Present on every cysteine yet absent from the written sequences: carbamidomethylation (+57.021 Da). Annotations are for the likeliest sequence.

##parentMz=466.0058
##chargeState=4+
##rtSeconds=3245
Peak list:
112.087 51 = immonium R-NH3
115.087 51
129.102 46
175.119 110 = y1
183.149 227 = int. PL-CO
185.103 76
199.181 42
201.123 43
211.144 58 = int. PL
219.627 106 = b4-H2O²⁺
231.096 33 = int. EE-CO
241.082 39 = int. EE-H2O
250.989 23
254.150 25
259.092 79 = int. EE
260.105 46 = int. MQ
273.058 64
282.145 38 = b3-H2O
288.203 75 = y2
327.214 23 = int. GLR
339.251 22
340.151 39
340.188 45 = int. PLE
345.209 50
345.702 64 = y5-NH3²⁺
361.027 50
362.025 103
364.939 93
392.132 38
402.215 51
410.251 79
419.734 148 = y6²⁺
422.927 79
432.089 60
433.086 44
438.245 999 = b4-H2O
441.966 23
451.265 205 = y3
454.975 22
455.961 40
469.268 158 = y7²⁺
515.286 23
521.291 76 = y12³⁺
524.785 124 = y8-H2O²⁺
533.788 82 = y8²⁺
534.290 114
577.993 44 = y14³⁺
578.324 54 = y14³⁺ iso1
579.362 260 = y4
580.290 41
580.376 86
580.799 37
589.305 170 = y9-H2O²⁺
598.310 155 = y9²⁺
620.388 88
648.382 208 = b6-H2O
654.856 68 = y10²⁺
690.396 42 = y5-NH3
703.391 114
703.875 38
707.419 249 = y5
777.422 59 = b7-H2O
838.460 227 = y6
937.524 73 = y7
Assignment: EGLRPLEEVMQKYIR
Estimated confidence: 99%
Calculated monoisotopic mass: 1859.9928 Da | Precursor mass error: +0.7 ppm | Backbone bonds with an ion: 12 of 14 | Protein match: tRNA-dihydrouridine(20) synthase [NAD(P)+]-like (DUS2, Q9NX74)

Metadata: The sample comes from Homo sapiens. Digestion protease: trypsin. Fragmentation used: HCD.